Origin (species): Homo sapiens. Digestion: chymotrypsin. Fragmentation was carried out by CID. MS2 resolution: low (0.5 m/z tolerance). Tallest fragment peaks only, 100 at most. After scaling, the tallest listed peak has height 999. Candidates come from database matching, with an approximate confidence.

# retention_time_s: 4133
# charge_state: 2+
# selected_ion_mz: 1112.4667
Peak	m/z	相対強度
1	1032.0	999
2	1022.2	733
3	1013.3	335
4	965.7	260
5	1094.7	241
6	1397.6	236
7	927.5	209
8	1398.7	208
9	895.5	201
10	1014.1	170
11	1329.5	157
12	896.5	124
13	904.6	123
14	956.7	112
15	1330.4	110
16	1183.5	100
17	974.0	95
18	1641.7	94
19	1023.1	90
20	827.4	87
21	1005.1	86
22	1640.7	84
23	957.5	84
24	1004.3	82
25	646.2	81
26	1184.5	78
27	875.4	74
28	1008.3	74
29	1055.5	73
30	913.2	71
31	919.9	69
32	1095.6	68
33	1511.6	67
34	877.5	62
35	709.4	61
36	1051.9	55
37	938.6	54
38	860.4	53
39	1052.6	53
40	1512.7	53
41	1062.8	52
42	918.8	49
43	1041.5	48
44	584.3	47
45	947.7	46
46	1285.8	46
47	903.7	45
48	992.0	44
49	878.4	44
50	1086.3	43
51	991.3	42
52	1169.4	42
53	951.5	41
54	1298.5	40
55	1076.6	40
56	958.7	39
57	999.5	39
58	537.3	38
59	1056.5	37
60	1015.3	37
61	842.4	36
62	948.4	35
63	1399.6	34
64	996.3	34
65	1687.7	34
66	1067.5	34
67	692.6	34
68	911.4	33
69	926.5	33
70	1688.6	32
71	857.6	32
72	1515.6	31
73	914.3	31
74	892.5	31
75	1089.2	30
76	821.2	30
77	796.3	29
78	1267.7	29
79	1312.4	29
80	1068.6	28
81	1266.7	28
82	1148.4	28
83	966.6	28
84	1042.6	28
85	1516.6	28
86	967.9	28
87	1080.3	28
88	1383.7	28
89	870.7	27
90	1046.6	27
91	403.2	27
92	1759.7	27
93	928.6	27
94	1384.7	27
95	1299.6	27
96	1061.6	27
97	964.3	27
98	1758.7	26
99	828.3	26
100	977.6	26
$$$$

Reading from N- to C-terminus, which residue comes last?
Residue: tyrosine (Y).

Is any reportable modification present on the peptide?
Yes, this peptide carries carbamidomethylation on C11 and carbamidomethylation on C17.

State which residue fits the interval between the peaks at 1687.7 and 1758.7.
The peaks are 71.0 apart, matching alanine (A) with residue mass 71.0.

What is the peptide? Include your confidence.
{"HLSGAAGDSVC[Carbamidomethyl]QDVNEC[Carbamidomethyl]ELY": "confident"}

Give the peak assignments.
537.3 b6; 584.3 y4; 709.4 b8; 796.3 b9; 827.4 y6; 828.3 y6 13C; 877.5 b10-H2O; 878.4 b10-H2O 13C; 895.5 b10; 896.5 b10 13C; 926.5 y7; 965.7 b18 2+; 1022.2 b19 2+; 1041.5 y8; 1042.6 y8 13C; 1055.5 b11; 1056.5 b11 13C; 1169.4 y9; 1183.5 b12; 1184.5 b12 13C; 1298.5 b13; 1299.6 b13 13C; 1329.5 y10; 1330.4 y10 13C; 1397.6 b14; 1398.7 b14 13C; 1511.6 b15; 1512.7 b15 13C; 1515.6 y12; 1516.6 y12 13C; 1640.7 b16; 1641.7 b16 13C; 1687.7 y14; 1688.6 y14 13C; 1758.7 y15; 1759.7 y15 13C

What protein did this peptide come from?
Fibulin-7 (FBLN7, Q53RD9), residues 212 to 231.

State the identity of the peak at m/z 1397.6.
m/z 1397.6 = b14; the first 14 residues (HLSGAAGDSVCQDV), charge 1+.